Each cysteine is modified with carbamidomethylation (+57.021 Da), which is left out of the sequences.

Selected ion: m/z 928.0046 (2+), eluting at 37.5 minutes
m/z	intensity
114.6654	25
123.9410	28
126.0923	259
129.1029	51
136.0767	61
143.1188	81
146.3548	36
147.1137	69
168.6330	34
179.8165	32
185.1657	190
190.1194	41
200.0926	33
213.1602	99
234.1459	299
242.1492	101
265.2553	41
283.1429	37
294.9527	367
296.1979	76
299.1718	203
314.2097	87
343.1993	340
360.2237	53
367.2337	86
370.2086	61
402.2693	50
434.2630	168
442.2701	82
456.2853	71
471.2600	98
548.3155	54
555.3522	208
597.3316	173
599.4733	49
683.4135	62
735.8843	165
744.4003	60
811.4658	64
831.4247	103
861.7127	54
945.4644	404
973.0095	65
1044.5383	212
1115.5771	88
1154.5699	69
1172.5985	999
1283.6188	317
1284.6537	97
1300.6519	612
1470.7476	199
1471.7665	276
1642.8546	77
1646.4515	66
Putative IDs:
* IVTAK[Acetyl]QGAVNSFYTVSK [99%]
Modifications: acetylation on K5; Elemental formula: C84H135N21O26; Mass error: +3.2 ppm; Protein: Myosin light chain kinase family member 4 (MYLK4, Q86YV6); Protein positions: 92-108; Species: Homo sapiens; Observed mass: 1853.995 Da
Fragment ions:
m/z 126.09: imm(K(ac)-17)
m/z 129.10: y1-18
m/z 136.08: imm(Y)
m/z 143.12: imm(K(ac))
m/z 147.11: y1
m/z 185.17: a2
m/z 213.16: b2
m/z 234.15: y2
m/z 242.15: internal AK[Acetyl]
m/z 296.20: b3-18
m/z 299.17: internal K[Acetyl]Q
m/z 314.21: b3
m/z 343.20: internal TAK[Acetyl]
m/z 367.23: b4-18
m/z 370.21: internal AK[Acetyl]Q
m/z 434.26: y4
m/z 442.27: internal VTAK[Acetyl]
m/z 471.26: internal TAK[Acetyl]Q
m/z 555.35: b5
m/z 597.33: y5
m/z 683.41: b6
m/z 735.88: y13^2
m/z 744.40: y6
m/z 811.47: b8
m/z 831.42: y7
m/z 945.46: y8
m/z 1044.54: y9
m/z 1115.58: y10
m/z 1154.57: y11-18
m/z 1172.60: y11
m/z 1283.62: y12-17
m/z 1300.65: y12
m/z 1470.75: y13
m/z 1642.85: y15

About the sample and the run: The analysed material came from Homo sapiens. Digestion: trypsin. Fragmentation | HCD.